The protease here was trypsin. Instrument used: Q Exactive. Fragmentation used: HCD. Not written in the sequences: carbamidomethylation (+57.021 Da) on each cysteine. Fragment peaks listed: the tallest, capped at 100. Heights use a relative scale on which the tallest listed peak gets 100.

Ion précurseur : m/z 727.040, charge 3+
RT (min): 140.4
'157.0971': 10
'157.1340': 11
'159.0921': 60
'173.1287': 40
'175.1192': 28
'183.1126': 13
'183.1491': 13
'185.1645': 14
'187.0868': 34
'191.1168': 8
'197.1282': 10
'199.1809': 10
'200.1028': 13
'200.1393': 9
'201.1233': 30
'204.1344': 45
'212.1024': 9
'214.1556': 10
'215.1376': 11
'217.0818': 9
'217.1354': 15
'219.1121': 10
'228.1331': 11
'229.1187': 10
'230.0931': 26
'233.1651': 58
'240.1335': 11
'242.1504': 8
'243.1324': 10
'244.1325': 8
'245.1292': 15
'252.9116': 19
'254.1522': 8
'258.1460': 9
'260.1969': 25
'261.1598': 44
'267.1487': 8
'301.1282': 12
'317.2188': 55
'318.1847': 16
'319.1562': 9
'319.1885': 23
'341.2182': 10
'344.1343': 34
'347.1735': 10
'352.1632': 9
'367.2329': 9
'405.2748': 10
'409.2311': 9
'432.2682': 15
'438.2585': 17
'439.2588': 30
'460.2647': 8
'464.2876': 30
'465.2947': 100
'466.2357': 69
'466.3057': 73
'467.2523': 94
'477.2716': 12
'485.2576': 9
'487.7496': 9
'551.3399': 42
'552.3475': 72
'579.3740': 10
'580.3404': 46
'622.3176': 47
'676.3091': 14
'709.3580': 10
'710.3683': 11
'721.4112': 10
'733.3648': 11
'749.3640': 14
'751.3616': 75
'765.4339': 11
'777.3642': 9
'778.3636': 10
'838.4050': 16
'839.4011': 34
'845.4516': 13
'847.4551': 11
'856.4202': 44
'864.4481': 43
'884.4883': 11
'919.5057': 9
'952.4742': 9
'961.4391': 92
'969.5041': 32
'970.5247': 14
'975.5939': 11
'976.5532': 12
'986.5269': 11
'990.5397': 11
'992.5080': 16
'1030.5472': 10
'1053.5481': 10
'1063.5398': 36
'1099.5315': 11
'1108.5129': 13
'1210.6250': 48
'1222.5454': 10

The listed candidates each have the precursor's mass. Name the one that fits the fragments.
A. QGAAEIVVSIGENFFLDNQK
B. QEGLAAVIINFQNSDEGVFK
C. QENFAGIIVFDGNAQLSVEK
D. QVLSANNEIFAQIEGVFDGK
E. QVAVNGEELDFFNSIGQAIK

Answer: D (QVLSANNEIFAQIEGVFDGK). b and y ions matched: 0 for A, 1 for B, 1 for C, 13 for D and 2 for E.

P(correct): 99%
Fragment ions:
* 200.1393 = a2
* 204.1344 = y2
* 228.1331 = b2
* 319.1562 = y3
* 341.2182 = b3
* 347.1735 = FAQ internal
* 466.2357 = y4
* 487.7496 = y9-18^2
* 622.3176 = y6
* 709.3580 = b7-18
* 733.3648 = y7-18
* 751.3616 = y7
* 838.4050 = b8-18
* 839.4011 = b8-17
* 856.4202 = b8
* 864.4481 = y8
* 952.4742 = b9-17
* 969.5041 = b9
* 992.5080 = y9
* 1063.5398 = y10
* 1099.5315 = b10-17
* 1210.6250 = y11